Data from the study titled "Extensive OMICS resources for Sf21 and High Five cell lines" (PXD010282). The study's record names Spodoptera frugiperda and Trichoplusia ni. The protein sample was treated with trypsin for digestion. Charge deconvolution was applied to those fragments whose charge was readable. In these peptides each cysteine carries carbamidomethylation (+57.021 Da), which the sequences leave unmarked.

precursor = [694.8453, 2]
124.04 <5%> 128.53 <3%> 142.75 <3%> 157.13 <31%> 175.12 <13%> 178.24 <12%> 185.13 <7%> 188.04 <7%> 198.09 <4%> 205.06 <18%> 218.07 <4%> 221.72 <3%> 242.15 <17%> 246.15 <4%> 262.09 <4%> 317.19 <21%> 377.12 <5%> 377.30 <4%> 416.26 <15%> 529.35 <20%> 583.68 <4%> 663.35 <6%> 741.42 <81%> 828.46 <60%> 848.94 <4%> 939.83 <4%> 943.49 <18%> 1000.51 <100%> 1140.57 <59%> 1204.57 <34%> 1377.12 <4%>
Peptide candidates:
1. AIGM(+15.99)GDSPDLVAAR, 0.99
Precursor error: -0.4 ppm
Matched intensity: 88%
Backbone bonds with an ion: 11 of 13
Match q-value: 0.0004
From protein: Asparagine synthetase [glutamine-hydrolyzing] (LOC113495260, A0A7E5VN03)
Position in protein: 285-298
Neutral mass: 1387.676 Da
Annotation:
175.12,y1+
246.15,y2+
317.19,y3+
416.26,y4+
529.35,y5+
741.42,y7+
828.46,y8+
943.49,y9+
1000.51,y10+
1204.57,y12+
185.13,b2+
242.15,b3+
1140.57,y12-CH4SO+
157.13,a2+
205.06,internal GM(+15.99)
262.09,internal GM(+15.99)G